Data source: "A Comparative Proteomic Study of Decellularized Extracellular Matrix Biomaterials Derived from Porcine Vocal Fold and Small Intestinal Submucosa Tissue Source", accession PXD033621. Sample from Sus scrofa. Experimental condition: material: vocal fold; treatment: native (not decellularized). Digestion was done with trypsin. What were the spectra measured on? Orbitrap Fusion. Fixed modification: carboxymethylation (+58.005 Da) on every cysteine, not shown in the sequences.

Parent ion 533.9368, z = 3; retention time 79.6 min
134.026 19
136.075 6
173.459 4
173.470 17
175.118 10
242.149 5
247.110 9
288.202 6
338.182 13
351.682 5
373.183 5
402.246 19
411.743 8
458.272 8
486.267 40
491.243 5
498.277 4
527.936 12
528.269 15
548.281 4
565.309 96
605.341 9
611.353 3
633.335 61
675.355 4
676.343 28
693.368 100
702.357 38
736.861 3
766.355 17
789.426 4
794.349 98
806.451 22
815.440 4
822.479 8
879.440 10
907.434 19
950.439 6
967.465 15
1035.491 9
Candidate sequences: {"RESIFCIQYNIR": "99%"}
Mods: only the fixed ones | Molecular formula: C70H110N20O21S | Theoretical neutral mass: 1598.7875 Da | Error: +0.7 ppm | Bond coverage: 9 of 11 | Precursor neutral mass: 1598.789 Da
Peak identities: 175.118 -> y1+; 288.202 -> y2+; 402.246 -> y3+; 565.309 -> y4+; 693.368 -> y5+; 806.451 -> y6+; 967.465 -> y7+; 373.183 -> b3+; 486.267 -> b4+; 633.335 -> b5+; 794.349 -> b6+; 907.434 -> b7+; 1035.491 -> b8+; 548.281 -> y4-NH3+; 676.343 -> y5-NH3+; 789.426 -> y6-NH3+; 950.439 -> y7-NH3+; 458.272 -> a4+; 605.341 -> a5+; 766.355 -> a6+; 879.440 -> a7+; 527.936 -> precursor-H2O+++; 242.149 -> int. IQ; 136.075 -> Y immonium; 528.269 -> precursor-H2O+++ 13C